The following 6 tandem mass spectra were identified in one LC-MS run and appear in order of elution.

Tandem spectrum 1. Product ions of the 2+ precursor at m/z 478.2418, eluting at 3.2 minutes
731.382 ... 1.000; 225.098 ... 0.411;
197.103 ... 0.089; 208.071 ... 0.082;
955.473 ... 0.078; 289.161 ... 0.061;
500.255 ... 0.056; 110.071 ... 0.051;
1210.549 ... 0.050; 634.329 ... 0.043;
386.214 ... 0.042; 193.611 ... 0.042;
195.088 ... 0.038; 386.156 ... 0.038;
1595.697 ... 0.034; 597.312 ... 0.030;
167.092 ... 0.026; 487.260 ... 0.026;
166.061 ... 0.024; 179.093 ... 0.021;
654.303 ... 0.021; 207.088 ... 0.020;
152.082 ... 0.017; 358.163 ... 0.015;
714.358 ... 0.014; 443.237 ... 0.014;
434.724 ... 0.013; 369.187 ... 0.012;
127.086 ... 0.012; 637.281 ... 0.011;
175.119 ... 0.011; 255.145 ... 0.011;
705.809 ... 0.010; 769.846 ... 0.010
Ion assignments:
175.119 → y1
386.214 → y3
487.260 → y4
634.329 → y5
731.382 → y6
434.724 → y7^2
225.098 → b2
255.145 → y2-NH3
369.187 → y3-NH3
714.358 → y6-NH3
207.088 → b2-H2O
197.103 → a2
955.473 → parent
110.071 → immonium H
Assignment: SHPFTNPR
Probability correct: 99%
Other possibilities: -

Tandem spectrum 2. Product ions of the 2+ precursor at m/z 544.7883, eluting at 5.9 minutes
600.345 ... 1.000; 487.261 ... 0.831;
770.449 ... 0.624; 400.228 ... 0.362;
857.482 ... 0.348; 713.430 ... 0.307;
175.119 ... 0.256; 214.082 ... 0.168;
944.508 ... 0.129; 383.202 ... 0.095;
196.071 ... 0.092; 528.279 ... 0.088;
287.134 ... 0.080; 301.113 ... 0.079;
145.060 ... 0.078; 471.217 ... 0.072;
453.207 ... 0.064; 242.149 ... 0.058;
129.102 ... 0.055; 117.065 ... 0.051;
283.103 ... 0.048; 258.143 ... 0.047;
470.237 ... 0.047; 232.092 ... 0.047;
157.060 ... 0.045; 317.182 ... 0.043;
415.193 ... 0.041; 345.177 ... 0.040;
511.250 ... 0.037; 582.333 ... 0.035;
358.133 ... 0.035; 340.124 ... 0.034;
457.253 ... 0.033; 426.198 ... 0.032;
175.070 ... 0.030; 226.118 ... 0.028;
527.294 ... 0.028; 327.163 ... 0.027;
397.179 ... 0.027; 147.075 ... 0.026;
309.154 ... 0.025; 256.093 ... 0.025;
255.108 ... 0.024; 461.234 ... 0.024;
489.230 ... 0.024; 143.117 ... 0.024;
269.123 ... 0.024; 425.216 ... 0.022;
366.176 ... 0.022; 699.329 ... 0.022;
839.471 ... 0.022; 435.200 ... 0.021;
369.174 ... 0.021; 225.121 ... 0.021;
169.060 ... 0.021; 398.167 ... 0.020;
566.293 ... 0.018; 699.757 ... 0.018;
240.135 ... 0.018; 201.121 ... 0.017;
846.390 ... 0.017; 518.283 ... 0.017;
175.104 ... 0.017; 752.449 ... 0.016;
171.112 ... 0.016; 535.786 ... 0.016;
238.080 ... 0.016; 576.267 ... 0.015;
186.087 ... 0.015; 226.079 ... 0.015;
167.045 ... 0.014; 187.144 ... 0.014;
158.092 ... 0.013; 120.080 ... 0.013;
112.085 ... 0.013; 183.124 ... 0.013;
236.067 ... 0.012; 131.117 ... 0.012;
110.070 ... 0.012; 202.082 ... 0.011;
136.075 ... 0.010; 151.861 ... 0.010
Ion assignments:
175.119 → y1
400.228 → y3
487.261 → y4
600.345 → y5
713.430 → y6
770.449 → y7
857.482 → y8
944.508 → y9
145.060 → b2
232.092 → b3
489.230 → b6
158.092 → y1-NH3
383.202 → y3-NH3
470.237 → y4-NH3
582.333 → y5-H2O
839.471 → y8-H2O
214.082 → b3-H2O
301.113 → b4-H2O
358.133 → b5-H2O
471.217 → b6-H2O
117.065 → a2
461.234 → a6
535.786 → parent-H2O^2
143.117 → internal GL-CO
147.075 → internal SS-CO
157.060 → internal SS-H2O
171.112 → internal GL
175.070 → internal SS
201.121 → internal LS
226.118 → internal PQ
240.135 → internal SGL-H2O
258.143 → internal SGL
345.177 → internal SSGL
112.085 → immonium R-NH3
Assignment: GSSSGLLSPQR
Probability correct: 99%
Other possibilities: -

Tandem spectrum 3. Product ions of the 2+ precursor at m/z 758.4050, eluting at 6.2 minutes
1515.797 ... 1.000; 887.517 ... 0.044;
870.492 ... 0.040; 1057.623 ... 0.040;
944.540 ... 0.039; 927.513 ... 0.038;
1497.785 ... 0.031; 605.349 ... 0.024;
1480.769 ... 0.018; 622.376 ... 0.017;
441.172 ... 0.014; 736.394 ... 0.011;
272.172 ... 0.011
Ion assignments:
272.172 → y2
622.376 → y5
887.517 → y8
944.540 → y9
1057.623 → y10
605.349 → y5-NH3
870.492 → y8-NH3
927.513 → y9-NH3
441.172 → b6-H2O
1515.797 → parent
Assignment: GGGGTELGPPAPPRPR
Probability correct: 90%
Other possibilities: -

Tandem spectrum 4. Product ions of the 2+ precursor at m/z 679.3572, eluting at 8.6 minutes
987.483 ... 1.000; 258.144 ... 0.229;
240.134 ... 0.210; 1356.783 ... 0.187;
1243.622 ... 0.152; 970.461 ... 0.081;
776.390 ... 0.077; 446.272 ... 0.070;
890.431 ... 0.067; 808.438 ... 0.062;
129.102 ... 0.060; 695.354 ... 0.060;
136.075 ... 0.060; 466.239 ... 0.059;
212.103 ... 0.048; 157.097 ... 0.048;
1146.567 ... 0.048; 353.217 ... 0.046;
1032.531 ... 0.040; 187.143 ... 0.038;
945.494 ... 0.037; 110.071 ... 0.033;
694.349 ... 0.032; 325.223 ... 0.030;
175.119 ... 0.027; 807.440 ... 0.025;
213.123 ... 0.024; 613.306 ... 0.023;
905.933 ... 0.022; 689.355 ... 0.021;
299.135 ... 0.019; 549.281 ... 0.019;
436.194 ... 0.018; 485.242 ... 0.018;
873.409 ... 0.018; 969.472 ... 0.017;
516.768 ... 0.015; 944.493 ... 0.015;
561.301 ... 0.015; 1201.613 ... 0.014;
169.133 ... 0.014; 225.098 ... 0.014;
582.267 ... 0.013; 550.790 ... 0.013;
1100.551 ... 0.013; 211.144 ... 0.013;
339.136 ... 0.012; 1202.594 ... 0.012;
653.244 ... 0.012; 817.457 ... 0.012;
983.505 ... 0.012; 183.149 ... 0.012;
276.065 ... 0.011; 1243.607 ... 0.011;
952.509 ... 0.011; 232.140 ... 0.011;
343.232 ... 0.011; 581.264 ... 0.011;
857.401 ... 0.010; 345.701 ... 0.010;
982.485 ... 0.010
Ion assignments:
175.119 → y1
232.140 → y2
446.272 → y4
561.301 → y5
689.355 → y7
776.390 → y8
890.431 → y9
987.483 → y10
550.790 → y11^2
1201.613 → y12
157.097 → b2
258.144 → b3
873.409 → y9-NH3
969.472 → y10-H2O
970.461 → y10-NH3
485.242 → y10-H2O^2
240.134 → b3-H2O
353.217 → b4-H2O
129.102 → a2
183.149 → internal IP-CO
211.144 → internal IP
212.103 → internal PN
299.135 → internal PNS
Assignment: GVTIPNSGADTLGR
Probability correct: 99%
Other possibilities: -

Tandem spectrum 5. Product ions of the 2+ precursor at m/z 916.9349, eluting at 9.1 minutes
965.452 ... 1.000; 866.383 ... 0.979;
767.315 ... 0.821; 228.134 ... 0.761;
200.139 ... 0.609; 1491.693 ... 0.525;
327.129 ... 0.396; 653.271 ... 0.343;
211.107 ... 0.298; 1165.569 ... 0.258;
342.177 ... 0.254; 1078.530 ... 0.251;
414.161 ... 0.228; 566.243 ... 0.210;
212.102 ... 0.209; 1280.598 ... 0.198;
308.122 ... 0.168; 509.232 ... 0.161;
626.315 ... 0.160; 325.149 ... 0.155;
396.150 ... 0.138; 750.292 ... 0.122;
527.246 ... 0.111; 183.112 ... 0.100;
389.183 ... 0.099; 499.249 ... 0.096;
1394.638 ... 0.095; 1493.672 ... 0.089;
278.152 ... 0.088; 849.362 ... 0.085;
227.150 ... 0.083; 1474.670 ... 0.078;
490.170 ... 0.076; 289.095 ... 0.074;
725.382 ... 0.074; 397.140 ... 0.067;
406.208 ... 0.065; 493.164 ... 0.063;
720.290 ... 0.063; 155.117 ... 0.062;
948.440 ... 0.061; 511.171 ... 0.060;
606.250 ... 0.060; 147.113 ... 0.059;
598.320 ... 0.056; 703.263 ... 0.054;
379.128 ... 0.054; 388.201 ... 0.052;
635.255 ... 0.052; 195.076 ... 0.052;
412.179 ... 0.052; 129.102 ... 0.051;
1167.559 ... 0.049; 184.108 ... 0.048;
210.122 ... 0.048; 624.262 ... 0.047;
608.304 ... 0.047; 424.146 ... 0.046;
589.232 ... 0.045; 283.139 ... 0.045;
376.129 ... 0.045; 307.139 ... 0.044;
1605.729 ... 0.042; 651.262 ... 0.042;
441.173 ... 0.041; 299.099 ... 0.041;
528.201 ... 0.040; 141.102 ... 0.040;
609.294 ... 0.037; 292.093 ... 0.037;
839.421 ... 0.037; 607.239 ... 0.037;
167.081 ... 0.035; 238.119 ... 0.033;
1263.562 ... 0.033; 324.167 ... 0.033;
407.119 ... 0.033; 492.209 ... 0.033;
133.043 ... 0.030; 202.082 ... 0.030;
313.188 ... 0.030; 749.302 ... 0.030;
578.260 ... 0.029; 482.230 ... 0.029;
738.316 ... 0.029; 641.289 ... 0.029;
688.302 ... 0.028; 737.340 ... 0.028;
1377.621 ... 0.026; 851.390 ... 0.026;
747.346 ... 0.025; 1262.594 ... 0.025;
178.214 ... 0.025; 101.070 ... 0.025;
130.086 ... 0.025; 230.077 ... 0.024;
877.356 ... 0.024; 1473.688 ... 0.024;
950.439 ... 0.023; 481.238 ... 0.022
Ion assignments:
147.113 → y1
278.152 → y2
406.208 → y3
566.243 → y4
653.271 → y5
767.315 → y6
866.383 → y7
965.452 → y8
1078.530 → y9
1165.569 → y10
1280.598 → y11
1394.638 → y12
1491.693 → y13
1605.729 → y14
228.134 → b2
342.177 → b3
129.102 → y1-H2O
130.086 → y1-NH3
388.201 → y3-H2O
389.183 → y3-NH3
635.255 → y5-H2O
749.302 → y6-H2O
750.292 → y6-NH3
849.362 → y7-NH3
1262.594 → y11-H2O
1263.562 → y11-NH3
1377.621 → y12-NH3
1473.688 → y13-H2O
1474.670 → y13-NH3
737.340 → y13-H2O^2
210.122 → b2-H2O
211.107 → b2-NH3
324.167 → b3-H2O
325.149 → b3-NH3
851.390 → b8-NH3
200.139 → a2
184.108 → internal NP-CO
202.082 → internal NS
212.102 → internal NP
230.077 → internal ND
289.095 → internal C[+57.0215]Q
313.188 → internal VVN
327.129 → internal PND
376.129 → internal SC[+57.0215]Q
414.161 → internal PNDS
441.173 → internal NPND
490.170 → internal NSC[+57.0215]Q
527.246 → internal PNDSI
626.315 → internal PNDSIV
101.070 → immonium Q
133.043 → immonium C(cam)
Assignment: NLNPNDSIVVNSC[+57.0215]QMK
Probability correct: 99%
Other possibilities: -

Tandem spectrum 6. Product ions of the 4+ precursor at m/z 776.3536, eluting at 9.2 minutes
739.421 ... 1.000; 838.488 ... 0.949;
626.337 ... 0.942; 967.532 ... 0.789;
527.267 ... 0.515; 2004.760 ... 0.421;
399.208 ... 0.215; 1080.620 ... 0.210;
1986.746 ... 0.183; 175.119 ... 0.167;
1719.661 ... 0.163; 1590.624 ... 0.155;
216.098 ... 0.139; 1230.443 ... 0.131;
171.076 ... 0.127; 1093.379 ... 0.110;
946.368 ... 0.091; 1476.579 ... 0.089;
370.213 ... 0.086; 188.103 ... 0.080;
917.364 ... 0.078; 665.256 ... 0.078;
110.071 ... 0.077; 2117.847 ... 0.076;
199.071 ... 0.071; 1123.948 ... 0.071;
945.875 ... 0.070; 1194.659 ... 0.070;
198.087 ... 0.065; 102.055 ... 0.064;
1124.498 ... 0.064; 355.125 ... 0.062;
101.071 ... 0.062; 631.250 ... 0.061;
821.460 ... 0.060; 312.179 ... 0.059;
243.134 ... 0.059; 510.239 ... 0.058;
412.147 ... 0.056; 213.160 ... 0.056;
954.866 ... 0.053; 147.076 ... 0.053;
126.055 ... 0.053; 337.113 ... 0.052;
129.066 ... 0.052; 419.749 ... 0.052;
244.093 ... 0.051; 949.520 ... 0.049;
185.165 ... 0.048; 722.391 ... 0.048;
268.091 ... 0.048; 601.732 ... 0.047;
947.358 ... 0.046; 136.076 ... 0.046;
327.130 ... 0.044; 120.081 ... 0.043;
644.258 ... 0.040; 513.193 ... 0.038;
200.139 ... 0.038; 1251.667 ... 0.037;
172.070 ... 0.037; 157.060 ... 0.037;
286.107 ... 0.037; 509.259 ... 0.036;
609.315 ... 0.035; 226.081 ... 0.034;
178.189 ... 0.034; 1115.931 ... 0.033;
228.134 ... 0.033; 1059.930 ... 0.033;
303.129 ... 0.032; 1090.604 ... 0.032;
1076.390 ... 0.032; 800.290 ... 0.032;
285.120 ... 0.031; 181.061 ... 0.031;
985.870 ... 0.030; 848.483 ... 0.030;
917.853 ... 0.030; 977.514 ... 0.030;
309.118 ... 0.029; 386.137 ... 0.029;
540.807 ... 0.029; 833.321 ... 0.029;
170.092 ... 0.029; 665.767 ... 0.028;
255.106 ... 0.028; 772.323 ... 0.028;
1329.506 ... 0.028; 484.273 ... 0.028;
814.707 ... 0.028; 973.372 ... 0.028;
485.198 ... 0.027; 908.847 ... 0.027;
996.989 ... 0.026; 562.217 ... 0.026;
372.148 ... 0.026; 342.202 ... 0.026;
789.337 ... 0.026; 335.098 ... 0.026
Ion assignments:
175.119 → y1
312.179 → y2
399.208 → y3
527.267 → y4
626.337 → y5
739.421 → y6
370.213 → y6^2
838.488 → y7
419.749 → y7^2
967.532 → y8
484.273 → y8^2
1080.620 → y9
540.807 → y9^2
1194.659 → y10
1251.667 → y11
216.098 → b2
303.129 → b3
954.866 → b18^2
509.259 → y4-H2O
510.239 → y4-NH3
609.315 → y5-NH3
722.391 → y6-NH3
821.460 → y7-NH3
949.520 → y8-H2O
198.087 → b2-H2O
199.071 → b2-NH3
285.120 → b3-H2O
286.107 → b3-NH3
372.148 → b4-H2O
644.258 → b7-H2O
1093.379 → b11-H2O
1230.443 → b12-H2O
1329.506 → b13-H2O
665.256 → b13-H2O^2
1476.579 → b14-H2O
1590.624 → b15-H2O
1719.661 → b16-H2O
917.364 → b17-H2O^2
917.853 → b17-NH3^2
945.875 → b18-H2O^2
946.368 → b18-NH3^2
2004.760 → b19-H2O
2117.847 → b20-H2O
1059.930 → b20-NH3^2
1123.948 → b21-H2O^2
101.071 → a1
188.103 → a2
172.070 → internal NG
185.165 → internal VL-CO
200.139 → internal NL-CO
213.160 → internal VL
226.081 → internal NE-H2O
228.134 → internal NL
243.134 → internal LE
244.093 → internal NE
342.202 → internal LEV
102.055 → immonium E
110.071 → immonium H
120.081 → immonium F
Assignment: QSSSGTNC[+57.0215]SSDHVFNENGNLEVLVQSHR
Probability correct: 90%
Other possibilities: -

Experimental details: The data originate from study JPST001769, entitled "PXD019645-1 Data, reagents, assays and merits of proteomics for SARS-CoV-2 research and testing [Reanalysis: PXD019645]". Enzyme used for proteolysis: trypsin. The mass spectrometer was Orbitrap Fusion Lumos.